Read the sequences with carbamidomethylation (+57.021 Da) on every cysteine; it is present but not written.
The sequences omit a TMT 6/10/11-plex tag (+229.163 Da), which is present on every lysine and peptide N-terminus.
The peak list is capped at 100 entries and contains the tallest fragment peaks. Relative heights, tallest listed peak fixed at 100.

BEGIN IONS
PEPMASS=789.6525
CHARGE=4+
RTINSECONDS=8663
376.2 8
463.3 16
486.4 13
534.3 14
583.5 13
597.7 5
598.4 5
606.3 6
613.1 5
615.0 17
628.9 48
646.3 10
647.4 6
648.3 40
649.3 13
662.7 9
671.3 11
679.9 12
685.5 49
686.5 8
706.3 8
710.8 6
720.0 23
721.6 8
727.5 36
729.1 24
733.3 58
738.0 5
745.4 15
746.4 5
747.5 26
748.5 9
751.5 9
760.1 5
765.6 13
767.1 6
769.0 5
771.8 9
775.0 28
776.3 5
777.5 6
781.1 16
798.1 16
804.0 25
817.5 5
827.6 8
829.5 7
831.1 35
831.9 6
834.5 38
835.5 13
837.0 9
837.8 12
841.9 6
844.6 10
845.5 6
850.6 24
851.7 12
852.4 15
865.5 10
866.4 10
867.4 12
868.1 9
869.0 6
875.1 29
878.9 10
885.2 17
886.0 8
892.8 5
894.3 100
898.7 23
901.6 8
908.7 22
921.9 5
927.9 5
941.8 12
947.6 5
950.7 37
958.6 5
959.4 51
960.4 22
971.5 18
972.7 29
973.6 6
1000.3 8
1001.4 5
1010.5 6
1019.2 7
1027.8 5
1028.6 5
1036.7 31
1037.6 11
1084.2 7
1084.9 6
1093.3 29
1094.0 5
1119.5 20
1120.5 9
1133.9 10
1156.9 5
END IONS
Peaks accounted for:
* 376.2 = y_1 +K
* 463.3 = y_2 +S
* 534.3 = y_3 +A
* 648.3 = y_4 +N
* 747.5 = y_5 +V
* 834.5 = y_6 +S
* 971.5 = y_7 +H
* 486.4 = y_7^2+
* 850.6 = y_13^2+
* 894.3 = y_14^2+ +S
* 950.7 = y_15^2+ +L
* 1019.2 = y_16^2+ +H
* 733.3 = y_17^3+ +C
* 646.3 = b_4
* 745.4 = b_5 +V
* 959.4 = b_7 +VD
* 1119.5 = b_8 +C
* 628.9 = b_9^2+ +H
* 685.5 = b_10^2+ +L
* 729.1 = b_11^2+ +S
* 852.4 = b_13^2+ +DM
* 908.7 = b_14^2+ +L
* 972.7 = b_15^2+ +Q
* 1036.7 = b_16^2+ +Q
* 1093.3 = b_17^2+ +L
* 649.3 = y_4 13C
* 746.4 = b_5 13C
* 748.5 = y_5 13C
* 835.5 = y_6 13C
* 960.4 = b_7 13C
* 1120.5 = b_8 13C
Hits:
1. ETGEVVDCHLSDMLQQLHSVNASK, 0.99
PTMs: only the fixed ones
Theoretical neutral mass: 3154.5793 Da
Intensity explained: 54%
Bond coverage: 18 of 23
Measured neutral mass: 3154.581 Da

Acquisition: The specimen is from Homo sapiens. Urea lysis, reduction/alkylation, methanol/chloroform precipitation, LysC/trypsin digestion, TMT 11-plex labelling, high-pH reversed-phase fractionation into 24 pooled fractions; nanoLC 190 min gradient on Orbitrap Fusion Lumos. The sample: run type: fraction series; strain: Jurkat; material: cells; health: T-cell acute lymphoblastic leukemia cell line; time: 4 hours; tmt channels: vehicle (DMSO) x3, ALV1 1 µM, ALV2 1 µM; fraction: 1. Enzyme used for proteolysis: trypsin. The measurements used Orbitrap Fusion Lumos as the mass spectrometer and CID for fragmentation. Fragment m/z values are accurate only to about 0.5.